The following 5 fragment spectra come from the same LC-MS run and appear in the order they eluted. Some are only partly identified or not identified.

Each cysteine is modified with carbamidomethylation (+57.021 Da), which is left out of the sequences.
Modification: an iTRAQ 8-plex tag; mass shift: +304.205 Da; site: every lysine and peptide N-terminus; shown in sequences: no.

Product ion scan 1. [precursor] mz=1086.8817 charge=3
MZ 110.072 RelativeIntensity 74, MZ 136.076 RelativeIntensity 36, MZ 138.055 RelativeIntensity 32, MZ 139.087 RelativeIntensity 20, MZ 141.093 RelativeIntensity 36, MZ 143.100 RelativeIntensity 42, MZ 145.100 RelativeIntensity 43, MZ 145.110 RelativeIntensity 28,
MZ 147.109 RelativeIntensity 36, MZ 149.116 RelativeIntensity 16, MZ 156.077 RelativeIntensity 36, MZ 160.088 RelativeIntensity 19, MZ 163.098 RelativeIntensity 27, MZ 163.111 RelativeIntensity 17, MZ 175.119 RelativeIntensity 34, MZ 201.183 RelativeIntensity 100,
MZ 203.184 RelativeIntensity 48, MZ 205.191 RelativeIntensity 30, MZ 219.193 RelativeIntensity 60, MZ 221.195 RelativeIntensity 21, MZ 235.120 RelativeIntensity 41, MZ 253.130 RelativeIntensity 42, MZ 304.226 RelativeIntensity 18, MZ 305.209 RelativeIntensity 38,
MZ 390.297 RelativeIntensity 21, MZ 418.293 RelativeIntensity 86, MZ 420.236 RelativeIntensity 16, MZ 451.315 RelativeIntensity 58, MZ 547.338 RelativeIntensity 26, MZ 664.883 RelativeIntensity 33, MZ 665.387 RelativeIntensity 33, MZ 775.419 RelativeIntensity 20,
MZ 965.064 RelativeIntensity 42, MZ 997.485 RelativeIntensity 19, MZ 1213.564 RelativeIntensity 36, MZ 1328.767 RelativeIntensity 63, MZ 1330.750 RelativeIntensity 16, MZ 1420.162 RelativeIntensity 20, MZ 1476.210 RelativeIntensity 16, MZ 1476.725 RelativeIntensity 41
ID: LENNMLMLPSVRPQDAGTYVCTATNR at M+3 (toss-up)
Precursor neutral mass: 3257.623 Da (M+3 peak)
Peak assignments:
MZ 110.072 RelativeIntensity 74 ann ?, MZ 136.076 RelativeIntensity 36 ann imm Y, MZ 138.055 RelativeIntensity 32 ann ?, MZ 139.087 RelativeIntensity 20 ann ?, MZ 141.093 RelativeIntensity 36 ann ?, MZ 143.100 RelativeIntensity 42 ann ?, MZ 145.100 RelativeIntensity 43 ann ?, MZ 145.110 RelativeIntensity 28 ann ?,
MZ 147.109 RelativeIntensity 36 ann ?, MZ 149.116 RelativeIntensity 16 ann ?, MZ 156.077 RelativeIntensity 36 ann ?, MZ 160.088 RelativeIntensity 19 ann ?, MZ 163.098 RelativeIntensity 27 ann ?, MZ 163.111 RelativeIntensity 17 ann ?, MZ 175.119 RelativeIntensity 34 ann y1, MZ 201.183 RelativeIntensity 100 ann ?,
MZ 203.184 RelativeIntensity 48 ann ?, MZ 205.191 RelativeIntensity 30 ann ?, MZ 219.193 RelativeIntensity 60 ann ?, MZ 221.195 RelativeIntensity 21 ann ?, MZ 235.120 RelativeIntensity 41 ann ?, MZ 253.130 RelativeIntensity 42 ann ?, MZ 304.226 RelativeIntensity 18 ann ?, MZ 305.209 RelativeIntensity 38 ann ?,
MZ 390.297 RelativeIntensity 21 ann a1, MZ 418.293 RelativeIntensity 86 ann b1, MZ 420.236 RelativeIntensity 16 ann ?, MZ 451.315 RelativeIntensity 58 ann ?, MZ 547.338 RelativeIntensity 26 ann b2, MZ 664.883 RelativeIntensity 33 ann ?, MZ 665.387 RelativeIntensity 33 ann ?, MZ 775.419 RelativeIntensity 20 ann b4,
MZ 965.064 RelativeIntensity 42 ann ?, MZ 997.485 RelativeIntensity 19 ann ?, MZ 1213.564 RelativeIntensity 36 ann y11, MZ 1328.767 RelativeIntensity 63 ann ?, MZ 1330.750 RelativeIntensity 16 ann ?, MZ 1420.162 RelativeIntensity 20 ann ?, MZ 1476.210 RelativeIntensity 16 ann ?, MZ 1476.725 RelativeIntensity 41 ann ?

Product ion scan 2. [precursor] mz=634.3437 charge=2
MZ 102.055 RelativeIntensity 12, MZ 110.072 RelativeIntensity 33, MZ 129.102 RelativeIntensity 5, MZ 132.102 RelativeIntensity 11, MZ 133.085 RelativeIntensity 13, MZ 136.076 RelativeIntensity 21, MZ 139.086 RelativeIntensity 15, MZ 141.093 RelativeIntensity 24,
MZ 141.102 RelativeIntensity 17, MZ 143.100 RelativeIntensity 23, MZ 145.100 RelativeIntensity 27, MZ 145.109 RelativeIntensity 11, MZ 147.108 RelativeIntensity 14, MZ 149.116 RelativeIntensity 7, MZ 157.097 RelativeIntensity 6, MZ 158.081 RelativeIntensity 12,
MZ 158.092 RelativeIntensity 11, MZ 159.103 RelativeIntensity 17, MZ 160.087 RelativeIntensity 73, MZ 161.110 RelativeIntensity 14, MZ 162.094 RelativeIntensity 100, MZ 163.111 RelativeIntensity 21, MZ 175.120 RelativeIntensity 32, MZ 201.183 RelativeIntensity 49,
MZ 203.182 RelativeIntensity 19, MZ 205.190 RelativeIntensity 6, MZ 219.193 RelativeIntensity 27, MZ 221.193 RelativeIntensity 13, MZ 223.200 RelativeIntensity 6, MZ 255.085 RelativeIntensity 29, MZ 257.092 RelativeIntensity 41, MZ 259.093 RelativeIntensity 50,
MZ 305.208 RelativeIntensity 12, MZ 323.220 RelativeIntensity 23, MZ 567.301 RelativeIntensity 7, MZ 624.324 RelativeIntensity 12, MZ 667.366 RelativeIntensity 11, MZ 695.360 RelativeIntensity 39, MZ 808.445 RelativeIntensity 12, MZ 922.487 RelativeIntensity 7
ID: FDGALNVDL (very likely)
Modifications: only the fixed ones
Precursor neutral mass: 1266.673 Da
Stretches of unproven order: F1-D2, V7-D8
Peak assignments:
MZ 102.055 RelativeIntensity 12 ann ?, MZ 110.072 RelativeIntensity 33 ann ?, MZ 129.102 RelativeIntensity 5 ann ?, MZ 132.102 RelativeIntensity 11 ann y1, MZ 133.085 RelativeIntensity 13 ann ?, MZ 136.076 RelativeIntensity 21 ann ?, MZ 139.086 RelativeIntensity 15 ann ?, MZ 141.093 RelativeIntensity 24 ann ?,
MZ 141.102 RelativeIntensity 17 ann ?, MZ 143.100 RelativeIntensity 23 ann ?, MZ 145.100 RelativeIntensity 27 ann ?, MZ 145.109 RelativeIntensity 11 ann ?, MZ 147.108 RelativeIntensity 14 ann ?, MZ 149.116 RelativeIntensity 7 ann ?, MZ 157.097 RelativeIntensity 6 ann ?, MZ 158.081 RelativeIntensity 12 ann ?,
MZ 158.092 RelativeIntensity 11 ann ?, MZ 159.103 RelativeIntensity 17 ann ?, MZ 160.087 RelativeIntensity 73 ann ?, MZ 161.110 RelativeIntensity 14 ann ?, MZ 162.094 RelativeIntensity 100 ann ?, MZ 163.111 RelativeIntensity 21 ann ?, MZ 175.120 RelativeIntensity 32 ann ?, MZ 201.183 RelativeIntensity 49 ann ?,
MZ 203.182 RelativeIntensity 19 ann ?, MZ 205.190 RelativeIntensity 6 ann ?, MZ 219.193 RelativeIntensity 27 ann ?, MZ 221.193 RelativeIntensity 13 ann ?, MZ 223.200 RelativeIntensity 6 ann ?, MZ 255.085 RelativeIntensity 29 ann ?, MZ 257.092 RelativeIntensity 41 ann ?, MZ 259.093 RelativeIntensity 50 ann ?,
MZ 305.208 RelativeIntensity 12 ann tag ion, MZ 323.220 RelativeIntensity 23 ann ?, MZ 567.301 RelativeIntensity 7 ann b2, MZ 624.324 RelativeIntensity 12 ann b3, MZ 667.366 RelativeIntensity 11 ann a4, MZ 695.360 RelativeIntensity 39 ann b4, MZ 808.445 RelativeIntensity 12 ann b5, MZ 922.487 RelativeIntensity 7 ann b6

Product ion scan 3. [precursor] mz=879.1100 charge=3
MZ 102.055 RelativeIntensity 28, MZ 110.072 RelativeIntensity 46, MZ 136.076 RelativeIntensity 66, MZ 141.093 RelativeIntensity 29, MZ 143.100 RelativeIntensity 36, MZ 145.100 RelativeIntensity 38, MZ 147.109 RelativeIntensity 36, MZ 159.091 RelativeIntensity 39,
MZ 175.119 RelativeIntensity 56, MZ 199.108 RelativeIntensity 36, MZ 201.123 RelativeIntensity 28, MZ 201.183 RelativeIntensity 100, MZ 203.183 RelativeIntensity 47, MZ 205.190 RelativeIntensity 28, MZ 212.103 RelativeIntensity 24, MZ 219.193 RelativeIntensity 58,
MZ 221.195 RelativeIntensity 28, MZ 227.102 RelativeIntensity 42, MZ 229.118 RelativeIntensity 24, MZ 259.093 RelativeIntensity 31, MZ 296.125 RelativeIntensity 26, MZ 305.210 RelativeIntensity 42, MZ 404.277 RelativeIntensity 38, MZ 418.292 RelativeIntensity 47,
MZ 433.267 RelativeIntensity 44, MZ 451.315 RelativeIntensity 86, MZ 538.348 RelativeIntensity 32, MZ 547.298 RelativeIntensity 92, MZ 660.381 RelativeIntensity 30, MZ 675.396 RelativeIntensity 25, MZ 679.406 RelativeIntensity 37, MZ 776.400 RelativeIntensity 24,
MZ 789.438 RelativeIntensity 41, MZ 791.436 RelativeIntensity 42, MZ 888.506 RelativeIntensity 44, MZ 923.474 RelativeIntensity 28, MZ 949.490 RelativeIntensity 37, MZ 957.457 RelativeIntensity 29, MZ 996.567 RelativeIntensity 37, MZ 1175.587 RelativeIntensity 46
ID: QLENVLDDLDPESAMLPAGFR at M+1 (near certain)
Modifications: only the fixed ones
Protein's organism: Homo sapiens
Precursor neutral mass: 2634.308 Da (M+1 peak)
Stretches of unproven order: L2-E3, L6-D10, P11-E12, S13-M15, P17-F20
Peak assignments:
MZ 102.055 RelativeIntensity 28 ann imm E, MZ 110.072 RelativeIntensity 46 ann ?, MZ 136.076 RelativeIntensity 66 ann ?, MZ 141.093 RelativeIntensity 29 ann ?, MZ 143.100 RelativeIntensity 36 ann ?, MZ 145.100 RelativeIntensity 38 ann ?, MZ 147.109 RelativeIntensity 36 ann ?, MZ 159.091 RelativeIntensity 39 ann ?,
MZ 175.119 RelativeIntensity 56 ann y1, MZ 199.108 RelativeIntensity 36 ann ?, MZ 201.123 RelativeIntensity 28 ann ?, MZ 201.183 RelativeIntensity 100 ann ?, MZ 203.183 RelativeIntensity 47 ann ?, MZ 205.190 RelativeIntensity 28 ann ?, MZ 212.103 RelativeIntensity 24 ann ?, MZ 219.193 RelativeIntensity 58 ann ?,
MZ 221.195 RelativeIntensity 28 ann ?, MZ 227.102 RelativeIntensity 42 ann ?, MZ 229.118 RelativeIntensity 24 ann ?, MZ 259.093 RelativeIntensity 31 ann ?, MZ 296.125 RelativeIntensity 26 ann ?, MZ 305.210 RelativeIntensity 42 ann tag ion, MZ 404.277 RelativeIntensity 38 ann ?, MZ 418.292 RelativeIntensity 47 ann ?,
MZ 433.267 RelativeIntensity 44 ann b1, MZ 451.315 RelativeIntensity 86 ann ?, MZ 538.348 RelativeIntensity 32 ann ?, MZ 547.298 RelativeIntensity 92 ann y5, MZ 660.381 RelativeIntensity 30 ann y6, MZ 675.396 RelativeIntensity 25 ann b3, MZ 679.406 RelativeIntensity 37 ann ?, MZ 776.400 RelativeIntensity 24 ann ?,
MZ 789.438 RelativeIntensity 41 ann b4, MZ 791.436 RelativeIntensity 42 ann ?, MZ 888.506 RelativeIntensity 44 ann b5, MZ 923.474 RelativeIntensity 28 ann ?, MZ 949.490 RelativeIntensity 37 ann y9, MZ 957.457 RelativeIntensity 29 ann ?, MZ 996.567 RelativeIntensity 37 ann ?, MZ 1175.587 RelativeIntensity 46 ann y11

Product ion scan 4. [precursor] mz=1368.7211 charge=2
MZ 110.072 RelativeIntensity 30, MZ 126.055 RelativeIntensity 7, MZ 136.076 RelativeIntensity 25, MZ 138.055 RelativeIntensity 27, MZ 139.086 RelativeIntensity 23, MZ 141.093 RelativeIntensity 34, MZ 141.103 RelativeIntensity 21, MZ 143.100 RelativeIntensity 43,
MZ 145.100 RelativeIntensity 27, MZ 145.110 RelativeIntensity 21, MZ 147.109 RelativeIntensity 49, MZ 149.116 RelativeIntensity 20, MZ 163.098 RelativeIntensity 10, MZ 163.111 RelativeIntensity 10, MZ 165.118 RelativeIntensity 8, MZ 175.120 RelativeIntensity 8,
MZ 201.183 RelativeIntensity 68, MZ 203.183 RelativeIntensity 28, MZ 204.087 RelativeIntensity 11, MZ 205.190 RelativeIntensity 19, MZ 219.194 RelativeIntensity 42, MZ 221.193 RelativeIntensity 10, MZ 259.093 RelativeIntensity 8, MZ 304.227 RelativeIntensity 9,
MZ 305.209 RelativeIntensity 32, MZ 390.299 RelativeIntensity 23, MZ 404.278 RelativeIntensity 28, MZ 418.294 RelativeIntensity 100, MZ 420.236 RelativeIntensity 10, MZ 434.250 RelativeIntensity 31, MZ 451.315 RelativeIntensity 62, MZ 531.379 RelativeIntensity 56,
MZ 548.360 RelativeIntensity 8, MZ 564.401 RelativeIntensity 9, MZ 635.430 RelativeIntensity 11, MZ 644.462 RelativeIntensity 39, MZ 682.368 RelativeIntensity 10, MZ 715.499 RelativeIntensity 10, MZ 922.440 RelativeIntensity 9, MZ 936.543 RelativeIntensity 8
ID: LLLAGYDDFNCNVWDALK at M+1 (very likely)
Modifications: only the fixed ones
Protein's organism: Homo sapiens
Precursor neutral mass: 2735.428 Da (M+1 peak)
Stretches of unproven order: G5-V13, W14-A16
Peak assignments:
MZ 110.072 RelativeIntensity 30 ann ?, MZ 126.055 RelativeIntensity 7 ann ?, MZ 136.076 RelativeIntensity 25 ann imm Y, MZ 138.055 RelativeIntensity 27 ann ?, MZ 139.086 RelativeIntensity 23 ann ?, MZ 141.093 RelativeIntensity 34 ann ?, MZ 141.103 RelativeIntensity 21 ann ?, MZ 143.100 RelativeIntensity 43 ann ?,
MZ 145.100 RelativeIntensity 27 ann ?, MZ 145.110 RelativeIntensity 21 ann ?, MZ 147.109 RelativeIntensity 49 ann ?, MZ 149.116 RelativeIntensity 20 ann ?, MZ 163.098 RelativeIntensity 10 ann ?, MZ 163.111 RelativeIntensity 10 ann ?, MZ 165.118 RelativeIntensity 8 ann ?, MZ 175.120 RelativeIntensity 8 ann ?,
MZ 201.183 RelativeIntensity 68 ann ?, MZ 203.183 RelativeIntensity 28 ann ?, MZ 204.087 RelativeIntensity 11 ann ?, MZ 205.190 RelativeIntensity 19 ann ?, MZ 219.194 RelativeIntensity 42 ann ?, MZ 221.193 RelativeIntensity 10 ann ?, MZ 259.093 RelativeIntensity 8 ann ?, MZ 304.227 RelativeIntensity 9 ann ?,
MZ 305.209 RelativeIntensity 32 ann tag ion, MZ 390.299 RelativeIntensity 23 ann a1, MZ 404.278 RelativeIntensity 28 ann ?, MZ 418.294 RelativeIntensity 100 ann b1, MZ 420.236 RelativeIntensity 10 ann ?, MZ 434.250 RelativeIntensity 31 ann ?, MZ 451.315 RelativeIntensity 62 ann y1, MZ 531.379 RelativeIntensity 56 ann b2,
MZ 548.360 RelativeIntensity 8 ann ?, MZ 564.401 RelativeIntensity 9 ann y2, MZ 635.430 RelativeIntensity 11 ann ?, MZ 644.462 RelativeIntensity 39 ann b3, MZ 682.368 RelativeIntensity 10 ann ?, MZ 715.499 RelativeIntensity 10 ann b4, MZ 922.440 RelativeIntensity 9 ann ?, MZ 936.543 RelativeIntensity 8 ann y5

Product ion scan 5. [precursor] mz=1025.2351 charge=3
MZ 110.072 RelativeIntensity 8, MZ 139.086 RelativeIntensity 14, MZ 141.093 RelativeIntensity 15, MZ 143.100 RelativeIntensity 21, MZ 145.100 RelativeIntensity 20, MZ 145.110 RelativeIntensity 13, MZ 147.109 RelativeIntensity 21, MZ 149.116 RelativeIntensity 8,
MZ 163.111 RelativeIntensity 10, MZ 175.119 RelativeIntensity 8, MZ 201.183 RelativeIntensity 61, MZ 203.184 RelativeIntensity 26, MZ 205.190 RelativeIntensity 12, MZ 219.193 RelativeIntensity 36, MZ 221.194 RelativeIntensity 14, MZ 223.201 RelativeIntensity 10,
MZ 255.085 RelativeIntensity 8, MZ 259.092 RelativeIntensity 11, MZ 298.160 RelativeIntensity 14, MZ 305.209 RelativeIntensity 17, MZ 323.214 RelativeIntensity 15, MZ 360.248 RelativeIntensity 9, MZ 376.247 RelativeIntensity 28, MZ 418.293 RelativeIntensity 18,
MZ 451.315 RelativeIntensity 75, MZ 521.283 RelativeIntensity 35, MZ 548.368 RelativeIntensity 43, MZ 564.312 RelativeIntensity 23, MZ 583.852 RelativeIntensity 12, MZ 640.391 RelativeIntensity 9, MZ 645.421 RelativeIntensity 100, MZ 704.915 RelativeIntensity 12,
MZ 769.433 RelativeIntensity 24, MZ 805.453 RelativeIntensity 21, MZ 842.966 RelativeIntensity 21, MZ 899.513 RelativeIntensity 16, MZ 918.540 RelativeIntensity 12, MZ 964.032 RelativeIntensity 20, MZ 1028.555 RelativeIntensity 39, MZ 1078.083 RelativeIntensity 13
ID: TDVNKIEEFLEEVLCPPK at M+1 (near certain)
Modifications: only the fixed ones
Protein's organism: Homo sapiens
Precursor neutral mass: 3072.683 Da (M+1 peak)
Stretches of unproven order: T1-D2, V3-K5
Peak assignments:
MZ 110.072 RelativeIntensity 8 ann ?, MZ 139.086 RelativeIntensity 14 ann ?, MZ 141.093 RelativeIntensity 15 ann ?, MZ 143.100 RelativeIntensity 21 ann ?, MZ 145.100 RelativeIntensity 20 ann ?, MZ 145.110 RelativeIntensity 13 ann ?, MZ 147.109 RelativeIntensity 21 ann ?, MZ 149.116 RelativeIntensity 8 ann ?,
MZ 163.111 RelativeIntensity 10 ann ?, MZ 175.119 RelativeIntensity 8 ann ?, MZ 201.183 RelativeIntensity 61 ann ?, MZ 203.184 RelativeIntensity 26 ann ?, MZ 205.190 RelativeIntensity 12 ann ?, MZ 219.193 RelativeIntensity 36 ann ?, MZ 221.194 RelativeIntensity 14 ann ?, MZ 223.201 RelativeIntensity 10 ann ?,
MZ 255.085 RelativeIntensity 8 ann ?, MZ 259.092 RelativeIntensity 11 ann int EE, MZ 298.160 RelativeIntensity 14 ann ?, MZ 305.209 RelativeIntensity 17 ann tag ion, MZ 323.214 RelativeIntensity 15 ann y3^2, MZ 360.248 RelativeIntensity 9 ann ?, MZ 376.247 RelativeIntensity 28 ann ?, MZ 418.293 RelativeIntensity 18 ann ?,
MZ 451.315 RelativeIntensity 75 ann y1, MZ 521.283 RelativeIntensity 35 ann b2, MZ 548.368 RelativeIntensity 43 ann y2, MZ 564.312 RelativeIntensity 23 ann ?, MZ 583.852 RelativeIntensity 12 ann b5^2, MZ 640.391 RelativeIntensity 9 ann b6^2, MZ 645.421 RelativeIntensity 100 ann y3, MZ 704.915 RelativeIntensity 12 ann b7^2,
MZ 769.433 RelativeIntensity 24 ann b8^2, MZ 805.453 RelativeIntensity 21 ann y4, MZ 842.966 RelativeIntensity 21 ann b9^2, MZ 899.513 RelativeIntensity 16 ann b10^2, MZ 918.540 RelativeIntensity 12 ann y5, MZ 964.032 RelativeIntensity 20 ann b11^2, MZ 1028.555 RelativeIntensity 39 ann b12^2, MZ 1078.083 RelativeIntensity 13 ann b13^2

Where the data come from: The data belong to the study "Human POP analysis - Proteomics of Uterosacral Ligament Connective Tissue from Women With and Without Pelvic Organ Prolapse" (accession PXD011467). This sample is of Homo sapiens origin. Proteolysis was carried out with trypsin. Tandem mass spectra were obtained on Q Exactive.